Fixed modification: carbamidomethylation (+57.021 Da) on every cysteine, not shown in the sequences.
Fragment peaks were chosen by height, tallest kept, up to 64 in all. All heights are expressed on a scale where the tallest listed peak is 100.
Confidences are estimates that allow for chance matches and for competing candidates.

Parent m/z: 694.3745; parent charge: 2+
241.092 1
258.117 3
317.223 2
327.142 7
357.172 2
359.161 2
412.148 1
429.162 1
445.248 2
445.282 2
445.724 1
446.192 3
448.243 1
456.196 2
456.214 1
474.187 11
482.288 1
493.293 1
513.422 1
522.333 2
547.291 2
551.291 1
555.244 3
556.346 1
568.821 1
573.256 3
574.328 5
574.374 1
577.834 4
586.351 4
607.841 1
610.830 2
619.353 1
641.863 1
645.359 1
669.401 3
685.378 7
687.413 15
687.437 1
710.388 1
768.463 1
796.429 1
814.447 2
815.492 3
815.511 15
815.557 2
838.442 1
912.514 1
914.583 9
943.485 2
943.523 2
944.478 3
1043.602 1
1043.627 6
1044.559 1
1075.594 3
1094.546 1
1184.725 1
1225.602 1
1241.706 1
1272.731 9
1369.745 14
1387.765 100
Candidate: DTQEVKLEQGLK
ID confidence: 70%
Alternatives: DTQEVKLEQGIK, 25%
I/L variants: identical fragment masses.
Labelled peaks, taking the likeliest candidate:
317.223 → y3
359.161 → int. TQE
445.282 → y4
446.192 → a4
474.187 → b4
555.244 → b5-H2O
573.256 → b5
574.328 → y5
577.834 → y10-NH3++
586.351 → y10++
669.401 → y6-H2O
685.378 → precursor-H2O++
687.413 → y6
796.429 → b7-H2O
814.447 → b7
815.511 → y7
914.583 → y8
943.485 → b8
1043.627 → y9
1272.731 → y11
1387.765 → precursor

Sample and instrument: The sample originates from Arabidopsis thaliana. Conditions of this sample: material: seedlings; time: 10 days; extract: anti-GFP immunoprecipitation. The peptides come from proteins digested with trypsin. Acquisition: CID on timsTOF Pro.